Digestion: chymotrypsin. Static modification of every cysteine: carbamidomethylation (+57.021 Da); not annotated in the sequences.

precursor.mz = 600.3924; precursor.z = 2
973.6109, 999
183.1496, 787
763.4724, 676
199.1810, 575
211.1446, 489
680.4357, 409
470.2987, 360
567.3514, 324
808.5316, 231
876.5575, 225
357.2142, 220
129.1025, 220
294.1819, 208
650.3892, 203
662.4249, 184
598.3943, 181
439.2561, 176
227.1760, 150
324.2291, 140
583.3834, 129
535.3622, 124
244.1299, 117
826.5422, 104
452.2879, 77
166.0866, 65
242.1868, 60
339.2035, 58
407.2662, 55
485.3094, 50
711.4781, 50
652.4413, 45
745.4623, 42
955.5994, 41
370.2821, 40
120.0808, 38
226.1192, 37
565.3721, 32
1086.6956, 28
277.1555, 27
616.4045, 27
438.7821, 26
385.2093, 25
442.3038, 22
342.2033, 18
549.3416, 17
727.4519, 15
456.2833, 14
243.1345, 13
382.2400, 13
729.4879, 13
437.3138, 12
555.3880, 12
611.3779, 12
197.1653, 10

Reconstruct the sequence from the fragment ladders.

Precursor: m/z 600.3924; charge: 2+; neutral mass: 1198.770 Da.

y series from the C-terminal end, starting value H2O + H+ (19.018):
y1 166.0866: +147.0688 = F
y2 294.1819: +128.0953 = K
y3 407.2662: +113.0843 = L/I
y4 535.3622: +128.0960 = K
y5 650.3892: +115.0270 = D
y6 763.4724: +113.0832 = L/I
y7 876.5575: +113.0851 = L/I
y8 973.6109: +97.0534 = P
y9 1086.6956: +113.0847 = L/I
Spacing between the final y ion and MH+: 113.08 = L/I

The b series is read from the N-terminus and starts from a proton (1.007):
b2 227.1760: +226.1687 = a mass that would fit L/I + L/I
b3 324.2291: +97.0531 = P
b4 437.3138: +113.0847 = L/I

The assignment is LLPIIDKIKF, and calculation gives its mass as 1198.769 Da. Telling L from I takes more than these masses.

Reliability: firm, 99%
Assignments: 166.0866 -> y1 | 294.1819 -> y2 | 407.2662 -> y3 | 535.3622 -> y4 | 650.3892 -> y5 | 763.4724 -> y6 | 382.2400 -> y6++ | 876.5575 -> y7 | 438.7821 -> y7++ | 973.6109 -> y8 | 1086.6956 -> y9 | 227.1760 -> b2 | 324.2291 -> b3 | 437.3138 -> b4 | 277.1555 -> y2-NH3 | 745.4623 -> y6-H2O | 955.5994 -> y8-H2O | 199.1810 -> a2 | 183.1496 -> int(LP-CO) | 211.1446 -> int(LP) | 242.1868 -> int(KI) | 244.1299 -> int(DK) | 342.2033 -> int(IID) | 357.2142 -> int(IDK) | 370.2821 -> int(KIK) | 439.2561 -> int(PIID) | 470.2987 -> int(IIDK) | 485.3094 -> int(DKIK) | 567.3514 -> int(PIIDK) | 680.4357 -> int(PIIDKI) | 120.0808 -> imm. F